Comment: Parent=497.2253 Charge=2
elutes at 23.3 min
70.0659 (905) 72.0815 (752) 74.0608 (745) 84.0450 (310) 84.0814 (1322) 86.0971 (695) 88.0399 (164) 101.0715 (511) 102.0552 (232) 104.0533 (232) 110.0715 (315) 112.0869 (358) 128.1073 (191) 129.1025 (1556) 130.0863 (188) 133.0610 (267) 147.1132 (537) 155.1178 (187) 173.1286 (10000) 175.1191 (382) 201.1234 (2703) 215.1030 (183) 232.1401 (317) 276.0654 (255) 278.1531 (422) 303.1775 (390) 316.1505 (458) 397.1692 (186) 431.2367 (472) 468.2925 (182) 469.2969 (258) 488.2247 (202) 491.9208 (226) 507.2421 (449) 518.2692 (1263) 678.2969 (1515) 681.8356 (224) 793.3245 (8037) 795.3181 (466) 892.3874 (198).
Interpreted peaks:
y1 +R	175.1191
y2 +G	232.1401
y3 +A	303.1775
y4 +Q	431.2367
y5 +S	518.2692
y6 +C[Carbamidomethyl]	678.2969
y7 +D	793.3245
y7^2+	397.1692
y8 +V	892.3874
b2 +TV	201.1234
b3 +D	316.1505
a1	74.0608
a2	173.1286
parent-H2O^2+	488.2247
internal-VD	215.1030
internal-DC[Carbamidomethyl]	276.0654
imm(V)	72.0815
imm(Q-NH3)	84.0450
imm(D)	88.0399
imm(Q)	101.0715
imm(R-NH3)	112.0869
Proposed sequence: TVDC[Carbamidomethyl]SQAGR - 0.99
Elemental formula: C37H64N14O16S
Calculated monoisotopic mass: 992.4345 Da
Precursor mass error: +1.5 ppm
Matched intensity: 77%
Backbone bonds with an ion: 8 of 8
Source protein: Filamin-C (FLNC, Q14315)
Residues: 1466-1474
Species: Homo sapiens
Precursor neutral mass: 992.436 Da
Order not shown by the fragments: none

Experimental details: The sample was sourced from Homo sapiens. Experimental condition: material: glioblastoma cell line cells. Tandem mass spectra were obtained by HCD.